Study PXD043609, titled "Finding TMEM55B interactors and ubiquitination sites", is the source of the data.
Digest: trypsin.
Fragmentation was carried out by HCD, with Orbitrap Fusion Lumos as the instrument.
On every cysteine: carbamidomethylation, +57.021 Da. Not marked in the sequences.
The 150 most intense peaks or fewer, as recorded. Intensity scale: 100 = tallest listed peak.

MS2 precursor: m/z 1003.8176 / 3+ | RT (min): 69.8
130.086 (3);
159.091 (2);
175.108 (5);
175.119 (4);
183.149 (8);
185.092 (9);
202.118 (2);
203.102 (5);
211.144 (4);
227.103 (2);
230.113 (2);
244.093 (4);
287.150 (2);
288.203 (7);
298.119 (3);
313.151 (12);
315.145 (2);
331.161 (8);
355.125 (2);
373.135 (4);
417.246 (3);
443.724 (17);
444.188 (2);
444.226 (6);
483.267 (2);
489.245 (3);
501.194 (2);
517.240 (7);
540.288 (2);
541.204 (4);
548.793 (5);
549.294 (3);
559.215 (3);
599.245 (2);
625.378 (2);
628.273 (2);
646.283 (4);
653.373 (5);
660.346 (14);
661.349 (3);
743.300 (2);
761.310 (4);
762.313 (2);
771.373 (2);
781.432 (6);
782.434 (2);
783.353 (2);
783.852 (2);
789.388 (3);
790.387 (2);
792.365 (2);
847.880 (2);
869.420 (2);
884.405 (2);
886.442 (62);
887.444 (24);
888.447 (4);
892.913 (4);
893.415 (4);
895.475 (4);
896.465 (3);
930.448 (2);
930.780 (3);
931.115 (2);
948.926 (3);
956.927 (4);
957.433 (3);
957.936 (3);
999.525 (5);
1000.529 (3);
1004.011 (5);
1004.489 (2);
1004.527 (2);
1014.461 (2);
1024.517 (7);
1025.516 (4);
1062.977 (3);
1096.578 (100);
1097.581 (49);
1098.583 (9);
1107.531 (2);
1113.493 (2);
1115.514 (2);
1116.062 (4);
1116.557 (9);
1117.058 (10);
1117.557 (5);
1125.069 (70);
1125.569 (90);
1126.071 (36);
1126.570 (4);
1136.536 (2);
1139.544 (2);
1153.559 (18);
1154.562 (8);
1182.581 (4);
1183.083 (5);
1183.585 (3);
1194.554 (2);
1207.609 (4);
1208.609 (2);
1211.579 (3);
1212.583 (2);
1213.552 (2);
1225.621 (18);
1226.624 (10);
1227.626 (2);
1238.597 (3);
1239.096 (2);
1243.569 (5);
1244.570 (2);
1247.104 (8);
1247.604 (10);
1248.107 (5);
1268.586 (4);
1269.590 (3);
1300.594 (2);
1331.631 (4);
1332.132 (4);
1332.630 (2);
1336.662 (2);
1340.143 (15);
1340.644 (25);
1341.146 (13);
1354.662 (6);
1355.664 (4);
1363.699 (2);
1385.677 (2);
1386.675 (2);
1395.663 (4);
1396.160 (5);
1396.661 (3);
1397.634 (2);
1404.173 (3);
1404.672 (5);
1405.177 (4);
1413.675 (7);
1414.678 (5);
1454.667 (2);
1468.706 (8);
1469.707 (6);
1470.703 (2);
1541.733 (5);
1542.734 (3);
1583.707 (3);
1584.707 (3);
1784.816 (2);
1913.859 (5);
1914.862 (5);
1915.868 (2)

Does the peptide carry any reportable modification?
No modification to report.

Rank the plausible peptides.
TTQWEDPRTQGLQNEEPLPEGWEIR (prob. 0.99)

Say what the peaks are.
159.091 is Imm-W | 175.108 is a2 | 175.119 is y1 | 183.149 is int(PL-28) | 185.092 is b2-18 | 202.118 is int(TQ-28) | 203.102 is b2 | 211.144 is int(PL) | 227.103 is int(EP) | 230.113 is int(TQ) | 244.093 is int(NE) | 287.150 is int(QW-28) | 288.203 is y2 | 313.151 is b3-18 | 315.145 is int(QW) | 331.161 is b3 | 355.125 is int(NEE-18) | 373.135 is int(NEE) | 417.246 is y3 | 443.724 is y7^2 | 444.188 is int(QWE) | 444.226 is y7^2+i | 483.267 is int(PRTQ) | 489.245 is a4 | 501.194 is int(QNEE) | 517.240 is b4 | 540.288 is int(PRTQG) | 548.793 is y9^2 | 549.294 is y9^2+i | 559.215 is int(QWED) | 599.245 is int(PEGWE) | 628.273 is b5-18 | 646.283 is b5 | 653.373 is int(PRTQGL) | 660.346 is y5 | 661.349 is y5+i | 743.300 is b6-18 | 761.310 is b6 | 762.313 is b6+i | 771.373 is b13^2 | 789.388 is y6 | 790.387 is y6+i | 869.420 is y7-17 | 884.405 is b15-17^2 | 886.442 is y7 | 887.444 is y7+i | 888.447 is y7+2i | 892.913 is b15^2 | 893.415 is b15^2+i | 948.926 is b16-17^2 | 999.525 is y8 | 1000.529 is y8+i | 1014.461 is b8 | 1096.578 is y9 | 1097.581 is y9+i | 1098.583 is y9+2i | 1115.514 is b9 | 1116.062 is y19-18^2 | 1116.557 is y19-17^2 | 1117.058 is y19-17^2+i | 1117.557 is y19-17^2+2i | 1125.069 is y19^2 | 1125.569 is y19^2+i | 1126.071 is y19^2+2i | 1126.570 is y19^2+3i | 1182.581 is y20^2 | 1183.083 is y20^2+i | 1183.585 is y20^2+2i | 1207.609 is y10-18 | 1208.609 is y10-18+i | 1225.621 is y10 | 1226.624 is y10+i | 1227.626 is y10+2i | 1238.597 is y21-17^2 | 1239.096 is y21-17^2+i | 1243.569 is b10 | 1244.570 is b10+i | 1247.104 is y21^2 | 1247.604 is y21^2+i | 1248.107 is y21^2+2i | 1300.594 is b11 | 1331.631 is y22-17^2 | 1332.132 is y22-17^2+i | 1332.630 is y22-17^2+2i | 1336.662 is y11-18 | 1340.143 is y22^2 | 1340.644 is y22^2+i | 1341.146 is y22^2+2i | 1354.662 is y11 | 1355.664 is y11+i | 1385.677 is a12 | 1386.675 is a12+i | 1395.663 is b12-18 | 1396.661 is b12-18+i | 1404.173 is y23^2 | 1404.672 is y23^2+i | 1405.177 is y23^2+2i | 1413.675 is b12 | 1414.678 is b12+i | 1468.706 is y12 | 1469.707 is y12+i | 1470.703 is y12+2i | 1541.733 is b13 | 1542.734 is b13+i | 1784.816 is b15 | 1913.859 is b16 | 1914.862 is b16+i | 1915.868 is b16+2i

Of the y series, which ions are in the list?
y1, y2, y3, y5, y6, y7, y8, y9, y10, y11, y12, y19, y20, y21, y22 and y23.

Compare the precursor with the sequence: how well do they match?
We calculate m/z 1003.8161, so the error is +1.5 ppm.

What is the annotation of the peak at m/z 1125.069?
The peak at m/z 1125.069 belongs to y19^2, i.e. the last 19 residues (PRTQGLQNEEPLPEGWEIR), charge 2+.